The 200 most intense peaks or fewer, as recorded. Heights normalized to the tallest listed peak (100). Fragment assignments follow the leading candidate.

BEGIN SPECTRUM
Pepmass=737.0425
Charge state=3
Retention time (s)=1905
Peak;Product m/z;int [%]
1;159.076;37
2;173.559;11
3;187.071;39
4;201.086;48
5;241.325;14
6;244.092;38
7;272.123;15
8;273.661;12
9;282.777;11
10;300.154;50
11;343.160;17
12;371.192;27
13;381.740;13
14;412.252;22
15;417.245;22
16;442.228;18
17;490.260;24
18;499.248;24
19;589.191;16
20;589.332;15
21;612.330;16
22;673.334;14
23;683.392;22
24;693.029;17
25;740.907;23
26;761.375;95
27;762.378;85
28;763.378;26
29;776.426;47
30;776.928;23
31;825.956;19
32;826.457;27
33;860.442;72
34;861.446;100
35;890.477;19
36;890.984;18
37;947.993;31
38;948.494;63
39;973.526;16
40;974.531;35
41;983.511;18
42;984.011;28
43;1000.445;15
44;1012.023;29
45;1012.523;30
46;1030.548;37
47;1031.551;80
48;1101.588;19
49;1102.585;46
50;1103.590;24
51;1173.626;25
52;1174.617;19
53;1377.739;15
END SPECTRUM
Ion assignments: 490.260 y4+; 589.332 y5+ +V; 683.392 y12++; 740.907 y13++ +D; 776.426 y14++ +A; 825.956 y15++ +V; 890.477 y16++ +E; 947.993 y17++ +D; 983.511 y18++ +A; 1012.023 y19++ +G; 187.071 b2+ +DA; 244.092 b3+ +G; 159.076 a2+; 300.154 internal EVA; 776.928 y14++ 13C; 826.457 y15++ 13C; 890.984 y16++ 13C; 948.494 y17++ 13C; 984.011 y18++ 13C; 1012.523 y19++ 13C
Peptide: DAGADEVADAHVDKIIVTQNK (confidence 99%)
Modifications: none
Calculated mass: 2208.1022 Da
Error: +1.6 ppm
Explained intensity: 37%
Source protein: Extracellular solute-binding protein, family protein 5, putative (MSMEG_0643, A0QQ65)
Neutral mass: 2208.106 Da
Order taken from the database: D1-A2, A10-I16, T18-K21

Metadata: Organism: Mycolicibacterium smegmatis. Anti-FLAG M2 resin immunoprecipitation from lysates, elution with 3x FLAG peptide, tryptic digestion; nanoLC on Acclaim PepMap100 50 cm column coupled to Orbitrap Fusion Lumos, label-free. Recorded for this sample: material: cells; genotype: CarD-FLAG; treatment: anhydrotetracycline induction; dose: 1 ng/mL anhydrotetracycline; time: exponential phase (6 h); medium: Middlebrook 7H9 with 0.2% glycerol and 0.05% Tween 80; extract: anti-FLAG immunoprecipitation eluate. The protein sample was treated with trypsin for digestion. Instrument and fragmentation method: Orbitrap Fusion Lumos, HCD.